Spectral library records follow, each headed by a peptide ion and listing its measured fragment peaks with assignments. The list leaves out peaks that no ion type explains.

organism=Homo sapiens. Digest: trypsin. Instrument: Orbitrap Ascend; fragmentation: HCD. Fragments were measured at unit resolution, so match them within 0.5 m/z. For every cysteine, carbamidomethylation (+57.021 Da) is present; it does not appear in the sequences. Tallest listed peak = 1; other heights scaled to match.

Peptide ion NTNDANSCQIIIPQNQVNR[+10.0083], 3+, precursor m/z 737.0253
(216.1,0.04) b2
(384.8,0.05) y6++
(433.3,0.22) y7++
(445.2,0.05) b4
(559.6,0.04) b10++
(613.2,0.04) b6-NH3
(630.2,0.06) b6
(640.5,0.11) y5
(700.3,0.04) b7-NH3
(717.3,0.04) b7
(768.4,0.05) y6
(865.5,1.00) y7
(866.4,0.16) y7 isotope
(978.6,0.28) y8
(979.6,0.04) y8 isotope
(988.3,0.09) b9-NH3 or y17-H2O++
(1005.4,0.12) b9
(1091.6,0.19) y9
(1118.4,0.09) b10
(1204.7,0.05) y10
Probability: 0.99

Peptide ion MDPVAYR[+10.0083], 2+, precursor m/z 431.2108
(136.0,0.17) immonium Y
(185.1,0.37) y1
(219.0,0.16) a2
(229.1,0.61) b2-H2O
(308.2,0.57) y5++
(348.3,0.16) y2
(419.3,0.55) y3
(518.3,0.57) y4
(615.4,1.00) y5
(616.4,0.45) y5 isotope
Probability: 0.99